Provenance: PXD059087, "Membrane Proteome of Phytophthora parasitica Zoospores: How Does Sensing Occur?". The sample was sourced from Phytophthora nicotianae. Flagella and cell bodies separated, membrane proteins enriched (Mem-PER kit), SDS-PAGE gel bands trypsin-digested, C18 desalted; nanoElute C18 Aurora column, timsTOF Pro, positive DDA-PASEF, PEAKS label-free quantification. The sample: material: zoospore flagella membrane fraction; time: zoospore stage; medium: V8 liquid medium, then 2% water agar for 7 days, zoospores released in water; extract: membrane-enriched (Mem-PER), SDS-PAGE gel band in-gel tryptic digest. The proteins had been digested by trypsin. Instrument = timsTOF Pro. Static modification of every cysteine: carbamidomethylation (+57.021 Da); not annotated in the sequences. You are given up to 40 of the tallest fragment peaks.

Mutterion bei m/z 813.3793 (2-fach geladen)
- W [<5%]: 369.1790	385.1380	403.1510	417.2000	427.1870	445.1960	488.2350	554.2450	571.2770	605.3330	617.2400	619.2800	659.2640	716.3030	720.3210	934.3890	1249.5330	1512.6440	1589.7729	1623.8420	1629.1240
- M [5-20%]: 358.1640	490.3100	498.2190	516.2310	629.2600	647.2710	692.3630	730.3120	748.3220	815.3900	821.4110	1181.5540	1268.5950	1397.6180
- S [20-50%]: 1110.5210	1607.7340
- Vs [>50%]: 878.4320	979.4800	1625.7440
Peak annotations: y4+ 490.3100 | y5+ +D 605.3330 | y6+ +S 692.3630 | y7+ +E 821.4110 | y8+ +G 878.4320 | y9+ +T 979.4800 | y10+ +M 1110.5210 | y11+ +A 1181.5540 | y12+ +S 1268.5950 | y13+ +E 1397.6180 | y14+ +D 1512.6440 | b3+ +LDE 358.1640 | b4+ +S 445.1960 | b5+ +A 516.2310 | b6+ +M 647.2710 | b7+ +T 748.3220 | b9+ +GE 934.3890 | b12+ +SDL 1249.5330 | b4-H2O+ 427.1870 | b5-H2O+ 498.2190 | b6-H2O+ 629.2600 | b7-H2O+ 730.3120 | a4+ 417.2000 | a5+ 488.2350 | a6+ 619.2800 | a7+ 720.3210 | precursor+ 1625.7440
Plausible peptides: {"LDESAMTGESDLMVK": "firm"}
Mods: none
Molecular formula: C66H112N16O27S2
Calculated monoisotopic mass: 1624.7324 Da
Precursor mass error: +7.1 ppm
Cleavages seen: 12 of 14
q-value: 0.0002
Residues the ladder does not order: M13-K15